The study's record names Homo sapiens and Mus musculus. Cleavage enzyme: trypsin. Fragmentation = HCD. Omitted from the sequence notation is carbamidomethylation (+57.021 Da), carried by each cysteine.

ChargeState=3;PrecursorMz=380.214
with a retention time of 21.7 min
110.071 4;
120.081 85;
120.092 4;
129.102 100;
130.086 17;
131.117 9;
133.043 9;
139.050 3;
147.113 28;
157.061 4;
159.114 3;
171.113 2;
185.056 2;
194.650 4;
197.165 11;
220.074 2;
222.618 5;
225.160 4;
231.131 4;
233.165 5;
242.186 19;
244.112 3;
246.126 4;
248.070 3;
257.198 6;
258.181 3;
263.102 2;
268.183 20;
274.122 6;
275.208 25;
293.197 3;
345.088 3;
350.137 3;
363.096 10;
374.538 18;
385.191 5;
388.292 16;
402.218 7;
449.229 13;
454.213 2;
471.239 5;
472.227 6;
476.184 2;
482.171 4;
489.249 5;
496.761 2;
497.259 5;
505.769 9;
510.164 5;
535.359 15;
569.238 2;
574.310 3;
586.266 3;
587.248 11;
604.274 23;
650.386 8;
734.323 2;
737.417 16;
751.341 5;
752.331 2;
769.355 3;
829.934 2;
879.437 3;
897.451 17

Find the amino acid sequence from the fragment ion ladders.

The neutral mass of the precursor (m/z 380.214, 3+) is 1137.620 Da.

Series: y; read from: C-terminus; start: water plus a proton (19.018):
y1 147.113: +128.095 = K
y2 275.208: +128.095 = K
y3 388.292: +113.084 = L/I
y4 535.359: +147.067 = F
y5 650.386: +115.027 = D
y6 737.417: +87.031 = S
y7 897.451: +160.034 = C(+57.02)
From the final y ion to the whole peptide (MH+): 241.18 = possibly K + L/I (order not shown)

b ladder, starting at 1.007 for a proton, read from the N-terminus:
b2 242.186: +241.179 = possibly K + L/I (order not shown)
b3 402.218: +160.032 = C(+57.02)
b4 489.249: +87.031 = S
b5 604.274: +115.025 = D
b6 751.341: +147.067 = F
From the end of the b ladder to the whole peptide (MH+, less water): 369.28 = an open gap

These singly charged ions give only part of the sequence: [241.179 Da]CSDFLKK. L is written for L/I.

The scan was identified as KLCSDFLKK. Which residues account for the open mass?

241.179 Da is KL, whose residues add up to 241.179.
The whole peptide comes to 1137.622 Da, against 1137.620 measured.

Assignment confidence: 0.99
Fragment matches: 120.081 is Imm-F | 129.102 is y1-H2O+ | 130.086 is y1-NH3+ | 133.043 is Imm-C(cam) | 147.113 is y1+ | 194.650 is y3++ | 220.074 is int. CS-CO | 225.160 is b2-NH3+ | 242.186 is b2+ | 246.126 is int. LC-CO | 248.070 is int. CS | 257.198 is y2-H2O+ | 258.181 is y2-NH3+ | 263.102 is int. DF | 268.183 is y4++ | 274.122 is int. LC | 275.208 is y2+ | 345.088 is int. CSD-H2O | 363.096 is int. CSD | 374.538 is precursor-NH3+++ | 385.191 is b3-NH3+ | 388.292 is y3+ | 402.218 is b3+ | 449.229 is y7++ | 471.239 is b4-H2O+ | 472.227 is b4-NH3+ | 489.249 is b4+ | 496.761 is b8++ | 497.259 is y8-NH3++ | 505.769 is y8++ | 510.164 is int. CSDF | 535.359 is y4+ | 586.266 is b5-H2O+ | 587.248 is b5-NH3+ | 604.274 is b5+ | 650.386 is y5+ | 734.323 is b6-NH3+ | 737.417 is y6+ | 751.341 is b6+ | 879.437 is y7-H2O+ | 897.451 is y7+